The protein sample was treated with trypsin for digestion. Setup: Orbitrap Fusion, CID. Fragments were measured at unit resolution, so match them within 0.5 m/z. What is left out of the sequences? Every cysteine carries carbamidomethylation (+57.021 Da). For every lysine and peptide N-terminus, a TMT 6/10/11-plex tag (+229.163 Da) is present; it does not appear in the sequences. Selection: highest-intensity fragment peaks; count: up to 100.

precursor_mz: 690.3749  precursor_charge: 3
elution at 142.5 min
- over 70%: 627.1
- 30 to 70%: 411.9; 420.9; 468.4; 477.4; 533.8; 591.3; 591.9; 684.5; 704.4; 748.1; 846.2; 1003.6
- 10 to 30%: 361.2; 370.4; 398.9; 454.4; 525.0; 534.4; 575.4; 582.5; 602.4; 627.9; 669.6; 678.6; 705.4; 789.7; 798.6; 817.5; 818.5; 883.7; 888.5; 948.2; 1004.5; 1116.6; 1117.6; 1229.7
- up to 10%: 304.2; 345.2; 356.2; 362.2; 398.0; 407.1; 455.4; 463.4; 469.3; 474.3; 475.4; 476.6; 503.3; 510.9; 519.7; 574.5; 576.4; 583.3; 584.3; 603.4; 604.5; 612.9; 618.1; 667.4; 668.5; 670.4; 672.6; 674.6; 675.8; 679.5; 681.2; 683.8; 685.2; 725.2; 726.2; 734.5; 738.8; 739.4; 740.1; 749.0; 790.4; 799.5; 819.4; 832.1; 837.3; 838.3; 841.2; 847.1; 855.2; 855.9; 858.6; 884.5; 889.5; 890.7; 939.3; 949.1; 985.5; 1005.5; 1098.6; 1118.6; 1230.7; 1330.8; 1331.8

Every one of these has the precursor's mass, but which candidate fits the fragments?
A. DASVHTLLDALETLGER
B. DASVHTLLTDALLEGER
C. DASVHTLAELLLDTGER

Choose A, DASVHTLLDALETLGER.

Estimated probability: 0.99
Identified fragments: 304.2 is y_2, 345.2 is b_1, 361.2 is y_3, 362.2 is y_3+i, 370.4 is b_5²⁺, 420.9 is b_6²⁺, 474.3 is y_4, 477.4 is b_7²⁺, 503.3 is b_3, 525.0 is b_8-H2O²⁺, 533.8 is b_8²⁺, 575.4 is y_5, 576.4 is y_5+i, 582.5 is b_9-H2O²⁺, 591.3 is b_9²⁺, 602.4 is b_4, 603.4 is b_4+i, 618.1 is b_10-H2O²⁺, 627.1 is b_10²⁺, 684.5 is p-H2O³⁺, 704.4 is y_6, 705.4 is y_6+i, 734.5 is y_13²⁺, 739.4 is b_5, 748.1 is b_12²⁺, 789.7 is b_13-H2O²⁺, 798.6 is b_13²⁺, 817.5 is y_7, 818.5 is y_7+i, 846.2 is b_14-H2O²⁺, 855.2 is b_14²⁺, 883.7 is b_15²⁺, 888.5 is y_8, 889.5 is y_8+i, 948.2 is b_16²⁺, 985.5 is y_9-H2O, 1003.6 is y_9, 1004.5 is y_9+i, 1098.6 is y_10-H2O, 1116.6 is y_10, 1117.6 is y_10+i, 1229.7 is y_11, 1230.7 is y_11+i, 1330.8 is y_12, 1331.8 is y_12+i